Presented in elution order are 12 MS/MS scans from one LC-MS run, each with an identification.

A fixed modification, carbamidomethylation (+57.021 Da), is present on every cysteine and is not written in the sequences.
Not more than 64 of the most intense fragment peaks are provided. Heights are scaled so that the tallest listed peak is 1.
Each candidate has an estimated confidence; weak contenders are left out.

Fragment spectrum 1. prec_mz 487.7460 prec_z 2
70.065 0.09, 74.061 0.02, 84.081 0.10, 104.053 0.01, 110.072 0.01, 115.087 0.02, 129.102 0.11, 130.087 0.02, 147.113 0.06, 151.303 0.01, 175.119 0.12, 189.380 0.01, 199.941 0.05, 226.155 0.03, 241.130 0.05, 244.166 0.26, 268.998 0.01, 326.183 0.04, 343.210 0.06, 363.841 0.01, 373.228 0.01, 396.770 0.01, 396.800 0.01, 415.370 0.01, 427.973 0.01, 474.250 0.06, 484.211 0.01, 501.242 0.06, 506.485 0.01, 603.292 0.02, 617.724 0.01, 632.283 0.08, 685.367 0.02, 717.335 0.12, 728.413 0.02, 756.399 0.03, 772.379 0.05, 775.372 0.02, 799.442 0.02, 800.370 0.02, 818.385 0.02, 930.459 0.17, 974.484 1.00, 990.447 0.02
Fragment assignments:
175.119  y1
343.210  y3
474.250  y4
603.292  y5
717.335  y6
501.242  b4
632.283  b5
800.370  b7
326.183  y3-NH3
241.130  b2-NH3
484.211  b4-NH3
74.061  a1
772.379  a7
974.484  prec
70.065  imm P
104.053  imm M
Putative IDs:
1. TRNEMPAR: 0.99
Chemical formula: C38H67N15O13S | Calculated monoisotopic mass: 973.4763 Da | Intensity explained: 63%

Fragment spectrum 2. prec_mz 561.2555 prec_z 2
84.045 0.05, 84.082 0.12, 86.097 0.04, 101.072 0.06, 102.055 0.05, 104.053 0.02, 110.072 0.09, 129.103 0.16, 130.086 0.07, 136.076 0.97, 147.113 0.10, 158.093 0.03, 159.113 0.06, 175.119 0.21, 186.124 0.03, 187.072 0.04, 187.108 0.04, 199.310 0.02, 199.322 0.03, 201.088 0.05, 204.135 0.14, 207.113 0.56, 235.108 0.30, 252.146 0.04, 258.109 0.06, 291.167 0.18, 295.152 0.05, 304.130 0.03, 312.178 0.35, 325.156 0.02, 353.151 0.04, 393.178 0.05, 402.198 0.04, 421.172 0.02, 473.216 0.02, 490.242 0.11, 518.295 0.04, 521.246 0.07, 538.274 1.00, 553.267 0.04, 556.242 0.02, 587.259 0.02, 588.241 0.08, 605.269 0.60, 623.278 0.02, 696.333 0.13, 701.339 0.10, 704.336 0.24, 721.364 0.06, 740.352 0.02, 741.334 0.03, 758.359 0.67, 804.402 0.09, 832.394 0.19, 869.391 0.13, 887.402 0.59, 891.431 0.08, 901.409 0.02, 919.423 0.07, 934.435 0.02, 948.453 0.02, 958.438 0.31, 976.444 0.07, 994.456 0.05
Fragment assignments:
175.119  y1
312.178  y2
538.274  y4
701.339  y5
758.359  y6
887.402  y7
958.438  y8
235.108  b2
421.172  b4
158.093  y1-NH3
295.152  y2-NH3
521.246  y4-NH3
740.352  y6-H2O
741.334  y6-NH3
869.391  y7-H2O
207.113  a2
393.178  a4
187.072  EG internal
201.088  AE internal
258.109  AEG internal
84.045  imm E-H2O
102.055  imm E
110.072  imm H
136.076  imm Y
Putative IDs:
1. YAEGYPEHR: 0.99
Chemical formula: C50H68N14O16 | Calculated monoisotopic mass: 1120.4938 Da | Intensity explained: 64%

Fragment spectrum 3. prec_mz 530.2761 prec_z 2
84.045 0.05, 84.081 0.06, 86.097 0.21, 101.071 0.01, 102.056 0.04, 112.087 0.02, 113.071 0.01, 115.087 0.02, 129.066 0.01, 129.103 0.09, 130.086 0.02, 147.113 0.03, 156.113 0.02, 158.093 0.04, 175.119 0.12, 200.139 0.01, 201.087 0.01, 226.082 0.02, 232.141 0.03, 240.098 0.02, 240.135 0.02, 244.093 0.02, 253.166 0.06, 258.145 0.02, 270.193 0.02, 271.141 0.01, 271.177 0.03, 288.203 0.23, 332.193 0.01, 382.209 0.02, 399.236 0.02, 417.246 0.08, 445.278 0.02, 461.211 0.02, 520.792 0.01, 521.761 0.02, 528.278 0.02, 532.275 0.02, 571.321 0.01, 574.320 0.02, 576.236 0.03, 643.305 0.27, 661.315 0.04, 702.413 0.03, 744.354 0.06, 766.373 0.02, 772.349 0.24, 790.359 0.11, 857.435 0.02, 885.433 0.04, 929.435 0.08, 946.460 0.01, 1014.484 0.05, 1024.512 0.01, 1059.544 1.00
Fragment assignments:
175.119  y1
288.203  y2
417.246  y3
532.275  y4
661.315  y5
790.359  y6
946.460  y7
270.193  b2
399.236  b3
528.278  b4
643.305  b5
772.349  b6
885.433  b7
158.093  y1-NH3
271.177  y2-NH3
929.435  y7-NH3
253.166  b2-NH3
382.209  b3-NH3
744.354  a6
857.435  a7
521.761  prec-NH3++
1059.544  prec
84.045  imm E-H2O
86.097  imm L/I
102.056  imm E
112.087  imm R-NH3
Putative IDs:
1. LREEDELR: 0.99
Chemical formula: C43H74N14O17 | Calculated monoisotopic mass: 1058.5356 Da | Intensity explained: 81%

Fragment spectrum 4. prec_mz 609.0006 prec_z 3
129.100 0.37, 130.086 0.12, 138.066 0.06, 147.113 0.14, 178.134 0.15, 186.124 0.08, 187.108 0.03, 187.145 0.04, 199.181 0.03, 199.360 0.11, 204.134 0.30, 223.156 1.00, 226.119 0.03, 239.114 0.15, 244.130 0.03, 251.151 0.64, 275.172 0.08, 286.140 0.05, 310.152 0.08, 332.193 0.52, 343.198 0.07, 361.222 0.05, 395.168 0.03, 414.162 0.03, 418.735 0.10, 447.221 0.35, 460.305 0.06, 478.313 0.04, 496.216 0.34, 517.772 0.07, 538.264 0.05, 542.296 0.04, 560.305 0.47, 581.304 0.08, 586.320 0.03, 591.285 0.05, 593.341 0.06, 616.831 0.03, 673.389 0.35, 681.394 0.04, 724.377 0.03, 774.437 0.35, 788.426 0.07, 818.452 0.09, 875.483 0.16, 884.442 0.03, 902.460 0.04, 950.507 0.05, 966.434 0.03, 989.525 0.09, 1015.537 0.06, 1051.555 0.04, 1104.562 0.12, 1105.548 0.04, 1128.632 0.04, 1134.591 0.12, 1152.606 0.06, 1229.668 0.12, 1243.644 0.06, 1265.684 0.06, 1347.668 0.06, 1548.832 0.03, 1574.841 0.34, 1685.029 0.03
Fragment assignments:
147.113  y1
204.134  y2
275.172  y3
332.193  y4
447.221  y5
560.305  y6
673.389  y7
774.437  y8
875.483  y9
989.525  y10
1104.562  y11
616.831  y12++
1347.668  y13
1574.841  y15
251.151  b2
478.313  b4
593.341  b5
361.222  b6++
418.735  b7++
950.507  b8
1051.555  b9
1152.606  b10
1265.684  b11
130.086  y1-NH3
186.124  y2-H2O
187.108  y2-NH3
542.296  y6-H2O
460.305  b4-H2O
818.452  b7-H2O
517.772  b9-NH3++
1134.591  b10-H2O
223.156  a2
244.130  DK internal
286.140  IDG internal
343.198  KVD internal
Putative IDs:
1. HIKVDKDNTTIIDGAGK: 0.99
Chemical formula: C78H133N23O27 | Calculated monoisotopic mass: 1823.9741 Da | Intensity explained: 73%

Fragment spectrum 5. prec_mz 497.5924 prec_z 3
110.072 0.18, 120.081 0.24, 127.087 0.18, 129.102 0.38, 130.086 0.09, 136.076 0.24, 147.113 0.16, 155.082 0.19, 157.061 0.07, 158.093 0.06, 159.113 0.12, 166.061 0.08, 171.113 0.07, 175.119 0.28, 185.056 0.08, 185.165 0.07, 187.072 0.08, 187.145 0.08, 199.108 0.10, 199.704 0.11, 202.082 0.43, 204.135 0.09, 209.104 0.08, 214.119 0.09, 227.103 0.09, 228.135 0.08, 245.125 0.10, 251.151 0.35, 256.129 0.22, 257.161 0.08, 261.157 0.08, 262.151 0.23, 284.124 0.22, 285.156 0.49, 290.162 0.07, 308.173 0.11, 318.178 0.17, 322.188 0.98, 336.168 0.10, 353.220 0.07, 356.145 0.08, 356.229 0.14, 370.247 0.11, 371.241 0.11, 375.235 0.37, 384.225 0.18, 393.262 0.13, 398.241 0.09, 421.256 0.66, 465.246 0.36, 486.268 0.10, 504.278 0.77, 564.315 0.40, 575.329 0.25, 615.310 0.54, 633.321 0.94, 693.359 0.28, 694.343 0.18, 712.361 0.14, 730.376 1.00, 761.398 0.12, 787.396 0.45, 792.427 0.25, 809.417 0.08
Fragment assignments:
175.119  y1
262.151  y2
375.235  y3
504.278  y4
633.321  y5
730.376  y6
787.396  y7
251.151  b2
322.188  b3
421.256  b4
575.329  b6
761.398  b8
615.310  b12++
158.093  y1-NH3
245.125  y2-NH3
486.268  y4-H2O
712.361  y6-H2O
393.262  a4
127.087  PG-CO internal
155.082  PG internal
171.113  AV internal
187.072  GE internal
199.108  PE-CO internal
209.104  HA internal
227.103  PE internal
284.124  PGE internal
308.173  HAV internal
356.145  PEE internal
110.072  imm H
Putative IDs:
1. IHAVPGEGPEELSR: 0.99
Chemical formula: C64H103N19O22 | Calculated monoisotopic mass: 1489.7525 Da | Intensity explained: 60%

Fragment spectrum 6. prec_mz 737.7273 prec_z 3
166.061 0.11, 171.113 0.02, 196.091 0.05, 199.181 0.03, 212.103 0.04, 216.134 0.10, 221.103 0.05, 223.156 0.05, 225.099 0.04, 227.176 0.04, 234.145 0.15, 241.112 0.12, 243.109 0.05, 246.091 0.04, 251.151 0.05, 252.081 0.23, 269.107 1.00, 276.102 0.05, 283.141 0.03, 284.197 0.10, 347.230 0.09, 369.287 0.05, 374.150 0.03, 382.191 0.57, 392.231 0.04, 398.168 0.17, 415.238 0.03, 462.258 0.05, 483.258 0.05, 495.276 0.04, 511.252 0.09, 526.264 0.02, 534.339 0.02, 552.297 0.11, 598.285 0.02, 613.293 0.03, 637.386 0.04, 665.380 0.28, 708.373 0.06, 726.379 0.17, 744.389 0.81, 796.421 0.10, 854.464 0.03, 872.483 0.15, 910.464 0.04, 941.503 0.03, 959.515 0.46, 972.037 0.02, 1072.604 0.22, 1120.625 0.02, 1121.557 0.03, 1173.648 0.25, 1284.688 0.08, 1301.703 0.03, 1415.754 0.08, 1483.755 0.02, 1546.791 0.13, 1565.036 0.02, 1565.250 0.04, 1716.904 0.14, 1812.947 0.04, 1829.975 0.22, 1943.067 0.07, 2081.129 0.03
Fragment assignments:
234.145  y2
347.230  y3
462.258  y4
744.389  y7
872.483  y8
959.515  y9
1072.604  y10
1173.648  y11
1301.703  y12
1415.754  y13
708.373  y13++
1546.791  y14
1716.904  y16
1829.975  y17
1943.067  y18
972.037  y18++
269.107  b2
382.191  b3
495.276  b4
552.297  b5
665.380  b6
796.421  b7
910.464  b8
216.134  y2-H2O
726.379  y7-H2O
941.503  y9-H2O
1284.688  y12-NH3
1812.947  y17-NH3
511.252  b9-NH3++
1121.557  b10-H2O
241.112  a2
637.386  a6
171.113  LG internal
199.181  IL-CO internal
212.103  PN internal
223.156  HI-CO internal
227.176  IL internal
243.109  NQ internal
246.091  MN internal
251.151  HI internal
283.141  PNA internal
284.197  ILG internal
374.150  MNQ internal
398.168  PNAD internal
415.238  LGIM internal
598.285  PNADIS internal
Putative IDs:
1. MHILGIMNQTISKPNADISK: 0.99
Chemical formula: C95H163N27O29S2 | Calculated monoisotopic mass: 2210.1551 Da | Intensity explained: 88%

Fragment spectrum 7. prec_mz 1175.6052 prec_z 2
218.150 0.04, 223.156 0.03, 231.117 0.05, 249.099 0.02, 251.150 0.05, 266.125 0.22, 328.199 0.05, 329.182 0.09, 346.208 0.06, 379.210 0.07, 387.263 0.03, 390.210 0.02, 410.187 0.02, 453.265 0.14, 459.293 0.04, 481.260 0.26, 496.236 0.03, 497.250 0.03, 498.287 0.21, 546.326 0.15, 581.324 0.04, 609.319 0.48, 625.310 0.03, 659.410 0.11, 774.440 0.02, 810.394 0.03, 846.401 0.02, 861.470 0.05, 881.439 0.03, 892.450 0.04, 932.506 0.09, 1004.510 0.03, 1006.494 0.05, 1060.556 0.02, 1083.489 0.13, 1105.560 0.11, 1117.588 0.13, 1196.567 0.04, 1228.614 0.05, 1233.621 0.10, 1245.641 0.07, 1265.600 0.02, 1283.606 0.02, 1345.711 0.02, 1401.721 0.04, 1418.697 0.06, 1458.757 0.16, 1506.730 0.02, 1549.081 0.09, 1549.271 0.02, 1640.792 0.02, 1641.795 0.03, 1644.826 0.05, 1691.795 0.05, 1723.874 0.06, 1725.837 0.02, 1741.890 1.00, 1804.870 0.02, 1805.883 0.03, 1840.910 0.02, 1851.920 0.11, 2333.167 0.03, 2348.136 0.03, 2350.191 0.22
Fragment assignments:
218.150  y2
346.208  y3
459.293  y4
546.326  y5
659.410  y6
774.440  y7
861.470  y8
932.506  y9
1060.556  y10
1117.588  y11
1245.641  y12
1401.721  y14
1458.757  y15
1644.826  y16
1741.890  y17
231.117  b2
481.260  b4
609.319  b5
892.450  b7
1006.494  b9
1105.560  b10
1233.621  b11
1418.697  b13
1691.795  b16
846.401  b16++
1804.870  b17
328.199  y3-H2O
329.182  y3-NH3
1228.614  y12-NH3
1723.874  y17-H2O
1851.920  y18-H2O
453.265  a4
581.324  a5
2350.191  prec
223.156  IH-CO internal
251.150  IH internal
266.125  HQ internal
379.210  IHQ internal
497.250  PWGGV internal
625.310  PWGGVQ internal
1805.883  b17 isotope
Putative IDs:
1. VMIHQPWGGVQGQASDISIQAK: 0.99
Chemical formula: C103H164N30O31S | Calculated monoisotopic mass: 2349.1899 Da | Intensity explained: 83%

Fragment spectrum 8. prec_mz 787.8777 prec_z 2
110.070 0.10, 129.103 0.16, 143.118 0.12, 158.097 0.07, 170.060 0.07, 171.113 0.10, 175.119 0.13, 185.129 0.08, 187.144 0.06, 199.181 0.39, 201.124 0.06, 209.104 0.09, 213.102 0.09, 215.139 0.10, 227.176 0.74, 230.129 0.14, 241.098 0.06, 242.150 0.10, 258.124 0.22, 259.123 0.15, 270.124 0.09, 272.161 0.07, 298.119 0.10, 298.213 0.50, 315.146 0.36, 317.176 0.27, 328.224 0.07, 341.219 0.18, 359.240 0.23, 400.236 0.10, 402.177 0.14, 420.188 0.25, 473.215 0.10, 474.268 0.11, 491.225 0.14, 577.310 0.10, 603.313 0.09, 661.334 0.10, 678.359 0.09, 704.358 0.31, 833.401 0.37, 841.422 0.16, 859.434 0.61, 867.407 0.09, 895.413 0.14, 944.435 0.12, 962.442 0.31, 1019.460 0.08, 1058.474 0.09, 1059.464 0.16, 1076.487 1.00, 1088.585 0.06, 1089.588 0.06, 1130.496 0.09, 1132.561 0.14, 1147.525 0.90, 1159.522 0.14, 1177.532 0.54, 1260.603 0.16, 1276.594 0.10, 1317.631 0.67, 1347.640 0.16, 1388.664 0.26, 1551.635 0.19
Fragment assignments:
175.119  y1
359.240  y3
474.268  y4
603.313  y5
704.358  y6
833.401  y7
962.442  y8
1076.487  y9
1147.525  y10
1260.603  y11
1317.631  y12
1388.664  y13
258.124  b2
315.146  b3
944.435  y8-H2O
473.215  y8-NH3++
1058.474  y9-H2O
1059.464  y9-NH3
1130.496  y10-NH3
230.129  a2
143.118  GL-CO internal
171.113  GL internal
185.129  LA internal
242.150  AGL internal
Putative IDs:
1. WAGLANEETEDALR: 0.99
Chemical formula: C67H103N19O25 | Calculated monoisotopic mass: 1573.7372 Da | Intensity explained: 48%

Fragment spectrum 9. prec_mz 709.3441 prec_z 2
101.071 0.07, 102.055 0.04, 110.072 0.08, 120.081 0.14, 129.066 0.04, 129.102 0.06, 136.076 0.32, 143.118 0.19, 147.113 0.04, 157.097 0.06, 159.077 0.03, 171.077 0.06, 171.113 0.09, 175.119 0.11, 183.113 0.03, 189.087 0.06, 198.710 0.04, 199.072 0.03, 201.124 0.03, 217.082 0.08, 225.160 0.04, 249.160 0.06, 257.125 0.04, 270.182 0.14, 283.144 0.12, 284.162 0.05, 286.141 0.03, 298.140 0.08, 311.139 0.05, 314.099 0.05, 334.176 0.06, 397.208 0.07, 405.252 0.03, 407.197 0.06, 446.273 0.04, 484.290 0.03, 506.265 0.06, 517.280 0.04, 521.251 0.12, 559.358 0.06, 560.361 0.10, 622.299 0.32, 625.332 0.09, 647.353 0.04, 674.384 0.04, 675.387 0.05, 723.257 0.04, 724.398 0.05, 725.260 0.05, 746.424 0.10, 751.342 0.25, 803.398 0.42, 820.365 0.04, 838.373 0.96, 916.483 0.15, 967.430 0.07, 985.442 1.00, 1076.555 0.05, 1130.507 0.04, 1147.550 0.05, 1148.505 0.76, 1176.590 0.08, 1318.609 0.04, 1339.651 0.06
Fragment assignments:
175.119  y1
521.251  y5
622.299  y6
751.342  y7
838.373  y8
985.442  y9
1148.505  y10
1318.609  y12
157.097  b2
270.182  b3
820.365  y8-H2O
967.430  y9-H2O
129.102  a2
101.071  GA-CO internal
129.066  GA internal
143.118  GI-CO internal
159.077  TG internal
171.113  GI internal
199.072  SE-H2O internal
217.082  SE internal
283.144  YF-CO internal
311.139  YF internal
334.176  GIY internal
102.055  imm E
120.081  imm F
136.076  imm Y
Putative IDs:
1. VGIYFSETGASMR: 0.90
Chemical formula: C62H96N16O20S | Calculated monoisotopic mass: 1416.6708 Da | Intensity explained: 68%
Probably co-isolated: TSLAGVGAQYDSEVVYHSLK (3+, m/z 708.69): y1 147.113, b2 189.087, y4 484.290, y5 647.353, y6 746.424, y10 1176.590, y11 1339.651

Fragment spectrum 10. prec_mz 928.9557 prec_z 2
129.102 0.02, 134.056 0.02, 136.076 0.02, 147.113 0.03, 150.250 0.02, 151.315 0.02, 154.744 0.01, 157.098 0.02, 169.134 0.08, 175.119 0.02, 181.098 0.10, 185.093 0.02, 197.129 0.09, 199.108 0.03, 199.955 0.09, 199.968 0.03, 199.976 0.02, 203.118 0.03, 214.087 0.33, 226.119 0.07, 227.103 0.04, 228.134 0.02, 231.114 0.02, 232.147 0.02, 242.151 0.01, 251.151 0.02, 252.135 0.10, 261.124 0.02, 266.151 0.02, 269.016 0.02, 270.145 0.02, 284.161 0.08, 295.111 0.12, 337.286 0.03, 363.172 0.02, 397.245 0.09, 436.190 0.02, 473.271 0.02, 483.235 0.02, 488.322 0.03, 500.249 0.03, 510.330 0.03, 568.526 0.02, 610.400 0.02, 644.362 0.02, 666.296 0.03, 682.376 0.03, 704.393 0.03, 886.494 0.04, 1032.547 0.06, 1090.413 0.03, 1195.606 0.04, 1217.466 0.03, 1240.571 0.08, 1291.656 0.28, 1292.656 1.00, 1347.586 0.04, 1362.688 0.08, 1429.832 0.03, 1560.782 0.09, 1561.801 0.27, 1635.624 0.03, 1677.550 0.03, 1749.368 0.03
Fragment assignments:
147.113  y1
436.190  y3
666.296  y5
1347.586  y11
185.093  b2
284.161  b3
397.245  b4
510.330  b5
129.102  y1-H2O
266.151  b3-H2O
157.098  a2
Putative IDs:
1. SPVLIIQGHMDMVCEK: 0.90
Chemical formula: C79H133N21O24S3 | Calculated monoisotopic mass: 1855.8994 Da | Intensity explained: 10%
Probably co-isolated: FM(ox)PTAPYTPESEISLR (2+, m/z 927.95): y1 175.119, b2 295.111, y4 488.322, y6 704.393, y11 1291.656, y12 1362.688

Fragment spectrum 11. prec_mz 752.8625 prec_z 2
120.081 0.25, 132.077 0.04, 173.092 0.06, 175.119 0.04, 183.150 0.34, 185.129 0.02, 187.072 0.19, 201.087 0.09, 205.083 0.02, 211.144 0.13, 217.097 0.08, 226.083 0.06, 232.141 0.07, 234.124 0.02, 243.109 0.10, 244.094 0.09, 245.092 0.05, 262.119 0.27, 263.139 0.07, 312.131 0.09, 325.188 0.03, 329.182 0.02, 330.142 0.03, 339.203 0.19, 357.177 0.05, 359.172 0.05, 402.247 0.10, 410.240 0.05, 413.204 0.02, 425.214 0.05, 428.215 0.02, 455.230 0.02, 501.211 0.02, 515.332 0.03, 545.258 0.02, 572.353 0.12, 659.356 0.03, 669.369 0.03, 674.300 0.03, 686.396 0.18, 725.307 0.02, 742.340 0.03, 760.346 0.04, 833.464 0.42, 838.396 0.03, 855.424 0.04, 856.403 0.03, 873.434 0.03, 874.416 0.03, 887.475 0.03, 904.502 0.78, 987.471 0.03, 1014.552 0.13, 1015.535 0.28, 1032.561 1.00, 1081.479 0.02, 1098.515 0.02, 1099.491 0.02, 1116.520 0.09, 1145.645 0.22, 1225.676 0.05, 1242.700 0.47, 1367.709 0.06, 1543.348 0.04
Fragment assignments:
205.083  y2
243.109  b2
330.142  b3
760.346  b7
873.434  b8
987.471  b9
1116.520  b10
187.072  y2-H2O
226.083  b2-NH3
312.131  b3-H2O
425.214  b4-H2O
742.340  b7-H2O
855.424  b8-H2O
856.403  b8-NH3
1098.515  b10-H2O
1099.491  b10-NH3
Putative IDs:
1. NQSITDTLNELAEG: 0.90
Chemical formula: C61H101N17O27 | Calculated monoisotopic mass: 1503.7053 Da | Intensity explained: 12%
Probably co-isolated: FNPIQAFNGLGIGR (2+, m/z 752.41): y1 175.119, y2 232.141, b2 262.119, b3 359.172, y4 402.247, y5 515.332, y6 572.353, y7 686.396, y8 833.464, y9 904.502, y10 1032.561, y11 1145.645, y12 1242.700

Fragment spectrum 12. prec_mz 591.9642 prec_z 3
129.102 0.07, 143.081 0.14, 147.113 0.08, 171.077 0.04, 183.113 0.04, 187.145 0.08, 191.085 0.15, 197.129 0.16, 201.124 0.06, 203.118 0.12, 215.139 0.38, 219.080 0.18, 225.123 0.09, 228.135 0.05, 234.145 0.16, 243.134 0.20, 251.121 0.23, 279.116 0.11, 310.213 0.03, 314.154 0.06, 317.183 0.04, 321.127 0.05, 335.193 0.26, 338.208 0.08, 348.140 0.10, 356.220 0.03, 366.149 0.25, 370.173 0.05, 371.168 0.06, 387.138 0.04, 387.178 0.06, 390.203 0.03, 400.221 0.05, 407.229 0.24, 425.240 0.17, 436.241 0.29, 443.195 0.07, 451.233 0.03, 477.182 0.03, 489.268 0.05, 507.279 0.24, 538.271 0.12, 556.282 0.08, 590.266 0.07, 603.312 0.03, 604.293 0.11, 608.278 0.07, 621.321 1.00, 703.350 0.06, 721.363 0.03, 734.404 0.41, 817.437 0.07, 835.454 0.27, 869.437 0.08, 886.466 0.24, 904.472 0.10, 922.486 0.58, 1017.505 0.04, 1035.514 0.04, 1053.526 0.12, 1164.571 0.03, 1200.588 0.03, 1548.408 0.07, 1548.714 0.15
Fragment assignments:
147.113  y1
234.145  y2
335.193  y3
436.241  y4
507.279  y5
621.321  y6
734.404  y7
835.454  y8
922.486  y9
1053.526  y10
1200.588  y11
243.134  b2
356.220  b3
721.363  b6
129.102  y1-H2O
317.183  y3-H2O
489.268  y5-H2O
603.312  y6-H2O
604.293  y6-NH3
817.437  y8-H2O
904.472  y9-H2O
1035.514  y10-H2O
225.123  b2-H2O
338.208  b3-H2O
425.240  b4-H2O
556.282  b5-H2O
703.350  b6-H2O
215.139  a2
183.113  IS-H2O internal
191.085  SM-CO internal
201.124  IS internal
219.080  SM internal
228.135  IN internal
251.121  MF-CO internal
279.116  MF internal
348.140  SMF-H2O internal
366.149  SMF internal
400.221  TINA internal
Putative IDs:
1. ELISMFMSTINATTSK: 0.99
Chemical formula: C76H128N18O26S2 | Calculated monoisotopic mass: 1772.8689 Da | Intensity explained: 75%

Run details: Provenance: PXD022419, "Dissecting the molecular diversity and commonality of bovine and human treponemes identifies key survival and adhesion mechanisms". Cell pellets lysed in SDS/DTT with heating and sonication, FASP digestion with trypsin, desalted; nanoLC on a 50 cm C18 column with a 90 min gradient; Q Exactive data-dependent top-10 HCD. Sample details: organism: Treponema phagedenis; material: cell pellet. Enzymatic digestion was performed using trypsin. Instrument | Q Exactive.